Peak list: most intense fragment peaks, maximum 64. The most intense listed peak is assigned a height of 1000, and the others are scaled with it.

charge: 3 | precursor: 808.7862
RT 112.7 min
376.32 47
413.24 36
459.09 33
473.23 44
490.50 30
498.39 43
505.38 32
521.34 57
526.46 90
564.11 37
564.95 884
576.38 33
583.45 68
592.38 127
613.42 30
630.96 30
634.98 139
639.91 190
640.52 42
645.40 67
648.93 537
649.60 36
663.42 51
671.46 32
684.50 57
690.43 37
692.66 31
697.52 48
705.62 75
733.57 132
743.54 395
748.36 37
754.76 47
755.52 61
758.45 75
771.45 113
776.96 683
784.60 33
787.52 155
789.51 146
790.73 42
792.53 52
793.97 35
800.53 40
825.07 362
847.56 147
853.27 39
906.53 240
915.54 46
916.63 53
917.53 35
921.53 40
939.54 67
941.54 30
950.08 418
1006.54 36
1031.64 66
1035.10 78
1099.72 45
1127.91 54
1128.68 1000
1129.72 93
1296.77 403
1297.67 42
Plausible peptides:
1. LLEGLSYYK[TMT6plex]PPSPSSAEK[TMT6plex] (confident)
Modified residues: a TMT 6/10/11-plex tag on K9 and a TMT 6/10/11-plex tag on K18
Elemental formula: C106[13C]8H180N22[15N]2O33
Calculated mass: 2423.3354 Da
Precursor mass error: +0.6 ppm
Bonds covered: 15 of 17
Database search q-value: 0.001
Protein: Nucleoporin NUP188 (NUP188, Q5SRE5)
Position in protein: 43-60
Taxon: Homo sapiens
Measured neutral mass: 2423.337 Da
Peak annotations:
376.32 y1
413.24 b4
498.39 a5
505.38 y2
526.46 b5
564.95 y9^2+
576.38 y3
613.42 b6
639.91 b9-H2O^2+
645.40 y4-H2O
648.93 b9^2+
663.42 y4
697.52 b10^2+
733.57 y16^3+ or y5-NH3
743.54 y10^2+
758.45 b7-H2O
771.45 y17^3+
789.51 b12^2+
825.07 y11^2+
847.56 y6
906.53 y12^2+
921.53 b8-H2O
939.54 b8
950.08 y13^2+
1006.54 y14^2+
1031.64 y8
1035.10 y15^2+
1099.72 y16^2+
1128.68 y9
1129.72 y9 M+1
1296.77 b9
1297.67 b9 M+1

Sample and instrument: The material is from Homo sapiens. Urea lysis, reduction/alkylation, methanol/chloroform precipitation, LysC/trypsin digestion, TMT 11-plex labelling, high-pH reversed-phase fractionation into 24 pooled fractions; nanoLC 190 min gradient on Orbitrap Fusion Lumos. Recorded for this sample: run type: fraction series; strain: Jurkat; material: cells; health: T-cell acute lymphoblastic leukemia cell line; time: 4 hours; tmt channels: vehicle (DMSO) x3, ALV1 1 µM, ALV2 1 µM; fraction: 14. The sample was digested using trypsin. MS instrument: Orbitrap Fusion Lumos | fragmentation: CID. Expect fragment mass errors of up to 0.5 m/z.